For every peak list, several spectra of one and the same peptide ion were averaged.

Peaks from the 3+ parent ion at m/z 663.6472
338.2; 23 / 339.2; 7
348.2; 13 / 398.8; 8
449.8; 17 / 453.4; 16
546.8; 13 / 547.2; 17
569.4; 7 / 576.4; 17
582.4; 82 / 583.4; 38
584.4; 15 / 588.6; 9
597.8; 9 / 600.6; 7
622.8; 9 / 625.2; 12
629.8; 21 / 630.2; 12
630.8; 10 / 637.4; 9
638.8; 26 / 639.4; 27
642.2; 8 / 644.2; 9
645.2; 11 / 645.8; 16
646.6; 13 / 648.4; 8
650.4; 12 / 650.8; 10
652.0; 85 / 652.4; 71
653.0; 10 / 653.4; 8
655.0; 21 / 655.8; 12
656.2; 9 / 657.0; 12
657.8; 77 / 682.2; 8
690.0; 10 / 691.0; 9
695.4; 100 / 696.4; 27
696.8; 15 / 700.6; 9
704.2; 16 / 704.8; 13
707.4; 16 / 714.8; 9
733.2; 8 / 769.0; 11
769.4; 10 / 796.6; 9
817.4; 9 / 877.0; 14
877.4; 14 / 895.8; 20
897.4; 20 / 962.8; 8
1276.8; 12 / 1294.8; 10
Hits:
  SLDLFNC(cam)EITTLEDYR (confidence 99%)
Elemental formula: C86H133N21O31S
Calculated mass: 1987.9197 Da
Protein: Acidic leucine-rich nuclear phosphoprotein 32 family member E (anp32e, Q6NUW5)
Protein's organism: Danio rerio
Explained peaks: 338.2 is y(2), 348.2 is y(5)++, 398.8 is y(6)++, 453.4 is y(3), 547.2 is b(9)++, 576.4 is b(5), 582.4 is y(4), 583.4 is y(4) 13C, 650.4 is y(10)++, 657.8 is precursor-H2O+++, 695.4 is y(5), 696.4 is y(5) 13C, 704.8 is b(12)++, 707.4 is y(11)++, 769.0 is b(13)++, 796.6 is y(6), 897.4 is y(7), 1294.8 is b(11)

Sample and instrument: Organism(s): Danio rerio. The method of fragmentation was CID. Fragment masses are of low resolution, good to about 0.5 m/z.